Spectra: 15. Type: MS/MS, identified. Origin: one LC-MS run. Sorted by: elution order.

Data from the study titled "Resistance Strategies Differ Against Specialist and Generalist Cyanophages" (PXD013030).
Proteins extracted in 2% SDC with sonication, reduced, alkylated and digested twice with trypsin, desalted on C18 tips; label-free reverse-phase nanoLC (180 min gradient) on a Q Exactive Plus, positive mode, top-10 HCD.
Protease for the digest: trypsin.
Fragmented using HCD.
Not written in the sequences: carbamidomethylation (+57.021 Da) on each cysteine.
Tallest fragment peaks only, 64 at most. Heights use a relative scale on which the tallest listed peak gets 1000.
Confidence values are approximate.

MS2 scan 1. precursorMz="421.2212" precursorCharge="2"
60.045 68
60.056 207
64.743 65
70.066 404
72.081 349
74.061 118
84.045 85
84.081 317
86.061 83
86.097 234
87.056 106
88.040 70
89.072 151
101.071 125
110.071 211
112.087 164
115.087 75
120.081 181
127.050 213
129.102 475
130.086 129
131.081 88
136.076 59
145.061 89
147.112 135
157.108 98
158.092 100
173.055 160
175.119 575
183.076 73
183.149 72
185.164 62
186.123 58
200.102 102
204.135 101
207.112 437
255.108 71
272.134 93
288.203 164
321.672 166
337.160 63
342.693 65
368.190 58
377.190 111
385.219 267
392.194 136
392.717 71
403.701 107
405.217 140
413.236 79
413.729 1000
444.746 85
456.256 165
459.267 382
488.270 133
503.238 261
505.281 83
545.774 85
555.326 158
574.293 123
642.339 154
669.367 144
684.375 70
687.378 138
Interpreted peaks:
147.112 → y1 +K
204.135 → y2 +G
392.194 → y4 +GM
505.281 → y5 +L
642.339 → y6 +H
321.672 → y6²⁺
200.102 → b2 +AQ
337.160 → b3 +H
129.102 → y1-H2O
130.086 → y1-NH3
186.123 → y2-H2O
377.190 → y7-NH3²⁺
183.076 → b2-NH3
84.045 → Q-NH3 immonium
84.081 → K-NH3 immonium
86.097 → L/I immonium
101.071 → Q immonium
110.071 → H immonium
Sequence: AQHLGMGK
Probability: 0.95

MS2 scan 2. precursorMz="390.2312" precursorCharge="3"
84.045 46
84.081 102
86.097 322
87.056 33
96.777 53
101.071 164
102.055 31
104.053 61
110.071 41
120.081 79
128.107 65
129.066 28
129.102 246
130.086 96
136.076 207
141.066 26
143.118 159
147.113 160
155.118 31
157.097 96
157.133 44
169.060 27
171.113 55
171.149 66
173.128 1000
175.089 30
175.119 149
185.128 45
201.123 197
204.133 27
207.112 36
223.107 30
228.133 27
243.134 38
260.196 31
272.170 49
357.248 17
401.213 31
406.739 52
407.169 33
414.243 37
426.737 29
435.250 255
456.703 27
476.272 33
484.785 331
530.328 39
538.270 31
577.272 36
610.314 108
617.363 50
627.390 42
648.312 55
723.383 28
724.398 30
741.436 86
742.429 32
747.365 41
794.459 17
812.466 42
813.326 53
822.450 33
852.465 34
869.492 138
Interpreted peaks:
147.113 → y1 +K
260.196 → y2 +L
357.248 → y3 +P
627.390 → y5 +NR
741.436 → y6 +N
812.466 → y7 +A
406.739 → y7²⁺
869.492 → y8 +G
435.250 → y8²⁺
484.785 → y9²⁺ +V
201.123 → b2 +TV
129.102 → y1-H2O
130.086 → y1-NH3
852.465 → y8-NH3
426.737 → y8-NH3²⁺
476.272 → y9-NH3²⁺
173.128 → a2
101.071 → GA-CO internal
129.066 → GA internal
157.097 → VG internal
228.133 → VGA internal
84.081 → K-NH3 immonium
86.097 → L/I immonium
87.056 → N immonium
Sequence: TVVGANNRPLK
Probability: 0.99

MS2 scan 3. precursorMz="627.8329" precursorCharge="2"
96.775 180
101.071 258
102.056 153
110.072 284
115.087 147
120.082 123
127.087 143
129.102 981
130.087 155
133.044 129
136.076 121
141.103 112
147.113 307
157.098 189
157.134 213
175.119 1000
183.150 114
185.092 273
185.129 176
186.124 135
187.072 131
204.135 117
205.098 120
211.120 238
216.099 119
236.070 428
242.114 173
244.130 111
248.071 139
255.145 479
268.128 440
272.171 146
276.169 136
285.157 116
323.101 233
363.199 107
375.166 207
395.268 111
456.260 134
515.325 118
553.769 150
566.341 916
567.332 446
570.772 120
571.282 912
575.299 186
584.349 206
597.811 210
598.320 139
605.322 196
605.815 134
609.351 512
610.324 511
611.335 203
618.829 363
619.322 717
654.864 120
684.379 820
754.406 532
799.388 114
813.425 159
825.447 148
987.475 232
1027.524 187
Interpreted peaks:
175.119 → y1 +R
276.169 → y2 +T
363.199 → y3 +S
684.379 → y6 +ALH
1027.524 → y9 +VED
456.260 → b4
571.282 → b5 +D
211.120 → b2-NH3
618.829 → precursor-H2O²⁺
619.322 → precursor-NH3²⁺
102.056 → E immonium
110.072 → H immonium
Sequence: ARVEDALHSTR
Probability: 0.99

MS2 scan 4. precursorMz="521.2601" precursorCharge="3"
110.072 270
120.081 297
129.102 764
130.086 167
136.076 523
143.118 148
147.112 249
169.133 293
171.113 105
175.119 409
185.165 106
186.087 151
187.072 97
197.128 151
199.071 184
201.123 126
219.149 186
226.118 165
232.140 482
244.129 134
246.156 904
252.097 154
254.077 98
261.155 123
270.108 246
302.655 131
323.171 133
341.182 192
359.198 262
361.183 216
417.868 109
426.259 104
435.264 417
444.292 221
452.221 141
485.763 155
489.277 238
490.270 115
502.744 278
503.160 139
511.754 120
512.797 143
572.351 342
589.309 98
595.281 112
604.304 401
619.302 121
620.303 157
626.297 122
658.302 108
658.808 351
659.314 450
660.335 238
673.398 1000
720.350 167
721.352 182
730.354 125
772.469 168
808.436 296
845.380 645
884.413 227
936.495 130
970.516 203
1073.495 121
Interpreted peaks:
175.119 → y1 +R
246.156 → y2 +A
361.183 → y3 +D
489.277 → y4 +K
604.304 → y5 +D
302.655 → y5²⁺
359.198 → y6²⁺ +L
659.314 → b5
730.354 → b6 +A
845.380 → b7 +D
1073.495 → b9 +LD
658.808 → b11²⁺ +KD
Sequence: LREMEADLDKDAR
Probability: 0.99
Further peaks fit a co-eluting peptide: DGPVTQAVVR (2+, m/z 521.29): b3 270.108, y4 444.292, y5 572.351, y6 673.398, y7 772.469

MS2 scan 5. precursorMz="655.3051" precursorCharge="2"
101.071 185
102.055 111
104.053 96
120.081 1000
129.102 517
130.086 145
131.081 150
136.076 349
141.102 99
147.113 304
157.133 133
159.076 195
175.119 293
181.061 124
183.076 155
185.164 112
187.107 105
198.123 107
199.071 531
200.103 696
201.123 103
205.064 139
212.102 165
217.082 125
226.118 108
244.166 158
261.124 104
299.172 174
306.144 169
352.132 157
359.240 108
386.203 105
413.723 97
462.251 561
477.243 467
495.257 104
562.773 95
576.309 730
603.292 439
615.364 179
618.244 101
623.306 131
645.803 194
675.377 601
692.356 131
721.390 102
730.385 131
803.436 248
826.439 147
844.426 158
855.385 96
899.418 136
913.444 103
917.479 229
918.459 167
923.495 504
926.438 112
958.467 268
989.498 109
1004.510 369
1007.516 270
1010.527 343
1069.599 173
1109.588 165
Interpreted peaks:
175.119 → y1 +R
359.240 → y3 +AL
730.385 → y7
844.426 → y8 +N
958.467 → y9 +N
205.064 → b2 +M[Oxidation]G
352.132 → b3 +F
623.306 → precursor-CH4SO²⁺
101.071 → Q immonium
104.053 → M immonium
120.081 → F immonium
Sequence: M[Oxidation]GFNNDGAQALR
Probability: 0.90

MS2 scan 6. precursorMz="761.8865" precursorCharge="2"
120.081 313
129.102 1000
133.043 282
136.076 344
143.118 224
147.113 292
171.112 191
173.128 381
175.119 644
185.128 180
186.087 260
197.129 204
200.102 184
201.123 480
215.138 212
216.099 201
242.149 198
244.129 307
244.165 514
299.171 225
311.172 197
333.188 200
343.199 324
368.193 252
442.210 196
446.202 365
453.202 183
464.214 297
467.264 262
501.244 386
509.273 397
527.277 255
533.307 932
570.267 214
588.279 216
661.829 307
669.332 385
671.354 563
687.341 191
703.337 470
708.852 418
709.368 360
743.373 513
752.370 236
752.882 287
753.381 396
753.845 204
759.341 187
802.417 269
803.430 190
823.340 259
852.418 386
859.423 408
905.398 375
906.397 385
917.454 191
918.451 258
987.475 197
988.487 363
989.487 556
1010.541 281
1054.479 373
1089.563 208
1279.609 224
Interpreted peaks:
147.113 → y1 +K
244.165 → y2 +P
671.354 → y6
661.829 → y13²⁺
201.123 → b2 +SL
852.418 → b9
1279.609 → b13
129.102 → y1-H2O
709.368 → y14-H2O²⁺
173.128 → a2
752.882 → precursor-H2O²⁺
753.381 → precursor-NH3²⁺
216.099 → GSA internal
133.043 → C(cam) immonium
Sequence: SLGSAADHLPVCAPK
Probability: 0.90

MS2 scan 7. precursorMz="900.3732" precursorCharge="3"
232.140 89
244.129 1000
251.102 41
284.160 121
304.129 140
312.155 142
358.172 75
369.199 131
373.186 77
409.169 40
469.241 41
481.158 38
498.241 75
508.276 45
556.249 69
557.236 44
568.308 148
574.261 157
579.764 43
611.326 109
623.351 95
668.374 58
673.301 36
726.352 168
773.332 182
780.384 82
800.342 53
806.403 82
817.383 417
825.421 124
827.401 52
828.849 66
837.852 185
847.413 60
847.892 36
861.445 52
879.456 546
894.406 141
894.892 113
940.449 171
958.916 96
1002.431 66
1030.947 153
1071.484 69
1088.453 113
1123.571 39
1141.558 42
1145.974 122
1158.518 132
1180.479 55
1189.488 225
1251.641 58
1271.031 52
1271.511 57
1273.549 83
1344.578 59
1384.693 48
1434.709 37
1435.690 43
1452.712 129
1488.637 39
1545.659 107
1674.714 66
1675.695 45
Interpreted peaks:
232.140 → y2 +GR
369.199 → y3 +H
498.241 → y4 +E
611.326 → y5 +L
726.352 → y6 +D
825.421 → y7 +V
940.449 → y8 +D
1071.484 → y9 +M
1158.518 → y10 +S
579.764 → y10²⁺
1273.549 → y11 +D
1344.578 → y12 +A
1488.637 → y14 +GS
1545.659 → y15 +G
773.332 → y15²⁺
1674.714 → y16 +E
837.852 → y16²⁺
894.406 → y17²⁺ +I
958.916 → y18²⁺ +E
1002.431 → y19²⁺ +S
1030.947 → y20²⁺ +G
1088.453 → y21²⁺ +D
1145.974 → y22²⁺ +D
1189.488 → y23²⁺ +S
1271.031 → y24²⁺ +Y
409.169 → b4
828.849 → y16-H2O²⁺
1180.479 → y23-H2O²⁺
304.129 → b3-H2O
251.102 → YS internal
481.158 → YSDD internal
Sequence: GTYSDDGSEIEGGSADSMDVDLEHGR
Probability: 0.99

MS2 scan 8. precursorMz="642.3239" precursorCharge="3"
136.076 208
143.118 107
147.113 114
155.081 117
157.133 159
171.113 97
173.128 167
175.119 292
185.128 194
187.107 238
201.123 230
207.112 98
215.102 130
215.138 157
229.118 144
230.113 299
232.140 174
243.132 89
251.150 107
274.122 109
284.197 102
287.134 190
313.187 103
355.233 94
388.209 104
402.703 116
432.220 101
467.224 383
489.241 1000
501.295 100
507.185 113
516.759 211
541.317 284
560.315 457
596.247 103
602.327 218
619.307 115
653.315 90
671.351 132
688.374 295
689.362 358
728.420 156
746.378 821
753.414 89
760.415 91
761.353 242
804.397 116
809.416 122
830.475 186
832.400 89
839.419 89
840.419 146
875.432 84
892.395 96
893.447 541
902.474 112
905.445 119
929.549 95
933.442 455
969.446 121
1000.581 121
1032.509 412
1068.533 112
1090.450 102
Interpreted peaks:
175.119 → y1 +R
232.140 → y2 +G
432.220 → y4 +AE
489.241 → y5 +G
602.327 → y6 +L
746.378 → y8 +GS
893.447 → y9 +F
251.150 → b2 +LH
388.209 → b3 +H
501.295 → b4 +I
804.397 → b7 +STD
402.703 → b7²⁺
933.442 → b8 +E
467.224 → b8²⁺
1032.509 → b9 +V
516.759 → b9²⁺
875.432 → y9-H2O
653.315 → b12-H2O²⁺
905.445 → a8
143.118 → LG-CO internal
171.113 → LG internal
173.128 → IS-CO internal
201.123 → IS internal
229.118 → EV internal
Sequence: LHHISTDEVFGSLGAEGR
Probability: 0.99

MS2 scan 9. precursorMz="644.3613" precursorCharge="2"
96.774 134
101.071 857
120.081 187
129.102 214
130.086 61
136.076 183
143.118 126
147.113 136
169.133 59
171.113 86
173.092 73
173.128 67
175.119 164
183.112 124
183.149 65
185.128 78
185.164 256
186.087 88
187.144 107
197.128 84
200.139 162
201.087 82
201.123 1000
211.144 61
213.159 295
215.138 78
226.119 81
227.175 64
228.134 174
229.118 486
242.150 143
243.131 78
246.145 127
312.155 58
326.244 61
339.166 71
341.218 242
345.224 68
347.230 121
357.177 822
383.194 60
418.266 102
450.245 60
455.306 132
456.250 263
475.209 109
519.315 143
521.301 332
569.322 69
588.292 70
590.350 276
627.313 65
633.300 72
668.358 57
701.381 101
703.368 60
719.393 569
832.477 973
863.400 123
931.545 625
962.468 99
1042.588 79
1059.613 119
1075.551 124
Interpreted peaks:
147.113 → y1 +K
347.230 → y3 +TV
418.266 → y4 +A
519.315 → y5 +T
590.350 → y6 +A
719.393 → y7 +E
832.477 → y8 +I
931.545 → y9 +V
1059.613 → y10 +Q
229.118 → b2 +DL
357.177 → b3 +Q
456.250 → b4 +V
129.102 → y1-H2O
130.086 → y1-NH3
701.381 → y7-H2O
521.301 → y10-H2O²⁺
339.166 → b3-H2O
201.123 → a2
173.092 → AT internal
185.164 → VI-CO internal
200.139 → QV-CO internal
201.087 → EA internal
213.159 → VI internal
228.134 → QV internal
242.150 → LQ internal
341.218 → LQV internal
101.071 → Q immonium
Sequence: DLQVIEATATVK
Probability: 0.99

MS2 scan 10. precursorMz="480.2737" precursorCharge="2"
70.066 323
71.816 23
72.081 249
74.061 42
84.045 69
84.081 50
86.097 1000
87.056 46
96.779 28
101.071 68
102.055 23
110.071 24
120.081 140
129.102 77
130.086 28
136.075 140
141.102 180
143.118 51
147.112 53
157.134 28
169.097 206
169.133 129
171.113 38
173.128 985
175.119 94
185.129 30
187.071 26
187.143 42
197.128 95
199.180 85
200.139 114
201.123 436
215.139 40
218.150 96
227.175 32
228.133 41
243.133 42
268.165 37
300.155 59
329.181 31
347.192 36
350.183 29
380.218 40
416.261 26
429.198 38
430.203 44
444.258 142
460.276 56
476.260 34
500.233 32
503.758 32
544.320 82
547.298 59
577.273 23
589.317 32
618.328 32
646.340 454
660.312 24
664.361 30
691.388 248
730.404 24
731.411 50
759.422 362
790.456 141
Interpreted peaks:
147.112 → y1 +K
218.150 → y2 +A
347.192 → y3 +E
460.276 → y4 +L
589.317 → y5 +E
646.340 → y6 +G
759.422 → y7 +I
380.218 → y7²⁺
201.123 → b2 +SL
129.102 → y1-H2O
130.086 → y1-NH3
200.139 → y2-H2O
329.181 → y3-H2O
173.128 → a2
143.118 → IG-CO internal
171.113 → IG internal
187.071 → GE internal
199.180 → LI-CO internal
215.139 → EL-CO internal
227.175 → LI internal
243.133 → EL internal
300.155 → IGE internal
429.198 → GELE internal
84.045 → E-H2O immonium
84.081 → K-NH3 immonium
86.097 → L/I immonium
102.055 → E immonium
Sequence: SLIGELEAK
Probability: 0.99

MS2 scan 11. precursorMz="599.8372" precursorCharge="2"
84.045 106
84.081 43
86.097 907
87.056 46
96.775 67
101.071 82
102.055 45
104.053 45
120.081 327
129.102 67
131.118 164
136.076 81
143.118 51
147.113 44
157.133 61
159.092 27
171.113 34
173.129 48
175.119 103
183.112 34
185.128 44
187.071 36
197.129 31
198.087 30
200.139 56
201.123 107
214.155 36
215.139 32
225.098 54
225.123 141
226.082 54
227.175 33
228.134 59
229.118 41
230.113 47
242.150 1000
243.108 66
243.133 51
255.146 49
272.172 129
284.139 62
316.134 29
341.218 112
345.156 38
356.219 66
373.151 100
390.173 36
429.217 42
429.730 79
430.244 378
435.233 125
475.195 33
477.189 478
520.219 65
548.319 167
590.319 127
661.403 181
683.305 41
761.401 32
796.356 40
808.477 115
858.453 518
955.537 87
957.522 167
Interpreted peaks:
147.113 → y1 +K
430.244 → y3 +PW
761.401 → y6 +SML
858.453 → y7 +P
429.730 → y7²⁺
957.522 → y8 +V
242.150 → b2 +LQ
341.218 → b3 +V
129.102 → y1-H2O
225.123 → b2-NH3
214.155 → a2
197.129 → VP internal
200.139 → QV-CO internal
228.134 → QV internal
284.139 → PW internal
316.134 → PSM internal
429.217 → PSML internal
84.045 → Q-NH3 immonium
84.081 → K-NH3 immonium
86.097 → L/I immonium
101.071 → Q immonium
104.053 → M immonium
159.092 → W immonium
Sequence: LQVPSMLPWK
Probability: 0.99

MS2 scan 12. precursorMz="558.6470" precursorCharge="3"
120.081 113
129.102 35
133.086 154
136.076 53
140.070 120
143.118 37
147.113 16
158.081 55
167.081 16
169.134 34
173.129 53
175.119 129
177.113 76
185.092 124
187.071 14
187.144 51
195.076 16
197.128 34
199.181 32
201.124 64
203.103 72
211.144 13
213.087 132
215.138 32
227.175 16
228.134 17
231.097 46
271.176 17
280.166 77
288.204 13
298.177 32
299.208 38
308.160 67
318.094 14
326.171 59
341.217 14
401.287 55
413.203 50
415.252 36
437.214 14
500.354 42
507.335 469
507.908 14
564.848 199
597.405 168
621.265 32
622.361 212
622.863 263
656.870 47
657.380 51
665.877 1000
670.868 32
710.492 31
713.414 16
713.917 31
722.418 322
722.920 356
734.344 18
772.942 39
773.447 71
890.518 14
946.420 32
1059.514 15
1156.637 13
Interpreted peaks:
175.119 → y1 +R
288.204 → y2 +L
401.287 → y3 +L
500.354 → y4 +V
597.405 → y5 +P
299.208 → y5²⁺
710.492 → y6 +L
507.335 → y8²⁺ +FR
564.848 → y9²⁺ +D
622.361 → y10²⁺ +D
665.877 → y11²⁺ +S
722.418 → y12²⁺ +L
772.942 → y13²⁺ +T
231.097 → b2 +ET
271.176 → y2-NH3
656.870 → y11-H2O²⁺
713.414 → y12-H2O²⁺
213.087 → b2-H2O
326.171 → b3-H2O
413.203 → b4-H2O
946.420 → b8-H2O
1059.514 → b9-H2O
203.103 → a2
169.134 → PV-CO internal
173.129 → LS-CO internal
187.144 → TL-CO internal
197.128 → PV internal
199.181 → LL-CO internal
201.124 → LS internal
211.144 → LP internal
215.138 → TL internal
227.175 → LL internal
318.094 → SDD internal
120.081 → F immonium
622.863 → y10²⁺ iso1
722.920 → y12²⁺ iso1
773.447 → y13²⁺ iso1
Sequence: ETLSDDFRLPVLLR
Probability: 0.99

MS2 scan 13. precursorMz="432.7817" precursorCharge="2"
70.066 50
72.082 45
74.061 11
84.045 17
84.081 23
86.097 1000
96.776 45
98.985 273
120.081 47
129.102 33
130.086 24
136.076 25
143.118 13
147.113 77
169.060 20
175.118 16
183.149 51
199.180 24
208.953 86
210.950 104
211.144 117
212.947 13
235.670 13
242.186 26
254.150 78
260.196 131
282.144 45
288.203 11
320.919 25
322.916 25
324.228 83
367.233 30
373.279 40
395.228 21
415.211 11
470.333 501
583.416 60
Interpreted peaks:
147.113 → y1 +K
260.196 → y2 +L
373.279 → y3 +L
470.333 → y4 +P
235.670 → y4²⁺
583.416 → y5 +L
169.060 → b2 +[Gln->pyro-Glu]-QG
282.144 → b3 +I
395.228 → b4 +L
129.102 → y1-H2O
130.086 → y1-NH3
242.186 → y2-H2O
84.045 → a1
254.150 → a3
367.233 → a4
183.149 → LP-CO internal
211.144 → LP internal
324.228 → ILP internal
70.066 → P immonium
84.081 → K-NH3 immonium
86.097 → L/I immonium
Sequence: [Gln->pyro-Glu]-QGILPLLK
Probability: 0.99

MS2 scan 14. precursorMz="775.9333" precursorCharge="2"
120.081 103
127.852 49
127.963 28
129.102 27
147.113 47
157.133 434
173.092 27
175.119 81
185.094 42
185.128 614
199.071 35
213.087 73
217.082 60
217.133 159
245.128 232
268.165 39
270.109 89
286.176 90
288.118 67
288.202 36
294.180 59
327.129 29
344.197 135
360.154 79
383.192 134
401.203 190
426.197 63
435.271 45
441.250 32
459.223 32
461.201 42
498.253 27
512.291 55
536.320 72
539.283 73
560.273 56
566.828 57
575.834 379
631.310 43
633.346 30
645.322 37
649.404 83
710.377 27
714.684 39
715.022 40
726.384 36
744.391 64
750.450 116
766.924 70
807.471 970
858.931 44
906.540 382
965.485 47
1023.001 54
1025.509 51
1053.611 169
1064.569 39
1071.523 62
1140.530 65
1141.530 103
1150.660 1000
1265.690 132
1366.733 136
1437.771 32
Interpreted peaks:
175.119 → y1 +R
288.202 → y2 +I
435.271 → y3 +F
536.320 → y4 +T
649.404 → y5 +L
750.450 → y6 +T
807.471 → y7 +G
906.540 → y8 +V
1053.611 → y9 +F
1150.660 → y10 +P
575.834 → y10²⁺
1265.690 → y11 +D
633.346 → y11²⁺
1366.733 → y12 +T
1437.771 → y13 +A
185.128 → b2 +IA
286.176 → b3 +T
401.203 → b4 +D
498.253 → b5 +P
645.322 → b6 +F
744.391 → b7 +V
566.828 → y10-H2O²⁺
710.377 → y13-H2O²⁺
268.165 → b3-H2O
383.192 → b4-H2O
726.384 → b7-H2O
157.133 → a2
766.924 → precursor-H2O²⁺
173.092 → AT internal
185.094 → DP-CO internal
199.071 → TD-H2O internal
213.087 → DP internal
217.082 → TD internal
217.133 → PF-CO internal
245.128 → PF internal
270.109 → ATD-H2O internal
288.118 → ATD internal
344.197 → PFV internal
360.154 → DPF internal
459.223 → DPFV internal
461.201 → TDPF internal
120.081 → F immonium
Sequence: IATDPFVGTLTFIR
Probability: 0.99

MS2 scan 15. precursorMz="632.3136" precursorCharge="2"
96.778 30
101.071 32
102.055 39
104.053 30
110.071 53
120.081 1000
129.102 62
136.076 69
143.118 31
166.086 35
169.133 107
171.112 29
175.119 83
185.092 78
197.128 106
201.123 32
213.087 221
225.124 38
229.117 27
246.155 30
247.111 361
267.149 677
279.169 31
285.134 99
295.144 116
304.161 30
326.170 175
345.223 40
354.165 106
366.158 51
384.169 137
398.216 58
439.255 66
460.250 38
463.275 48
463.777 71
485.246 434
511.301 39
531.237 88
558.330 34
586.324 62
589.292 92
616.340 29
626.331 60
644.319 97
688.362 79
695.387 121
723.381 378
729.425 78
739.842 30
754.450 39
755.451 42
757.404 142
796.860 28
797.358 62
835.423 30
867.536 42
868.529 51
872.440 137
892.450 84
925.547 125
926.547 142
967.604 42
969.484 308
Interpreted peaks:
247.111 → y2 +PM
384.169 → y3 +H
531.237 → y4 +F
644.319 → y5 +L
757.404 → y6 +L
872.440 → y7 +D
969.484 → y8 +P
485.246 → y8²⁺
295.144 → b2 +FF
366.158 → y3-H2O
267.149 → a2
185.092 → PD-CO internal
201.123 → DL-CO internal
213.087 → PD internal
229.117 → DL internal
285.134 → FH internal
326.170 → PDL internal
398.216 → LFH internal
439.255 → PDLL internal
511.301 → LLFH internal
586.324 → PDLLF internal
723.381 → PDLLFH internal
104.053 → M immonium
110.071 → H immonium
120.081 → F immonium
Sequence: FFPDLLFHPM
Probability: 0.99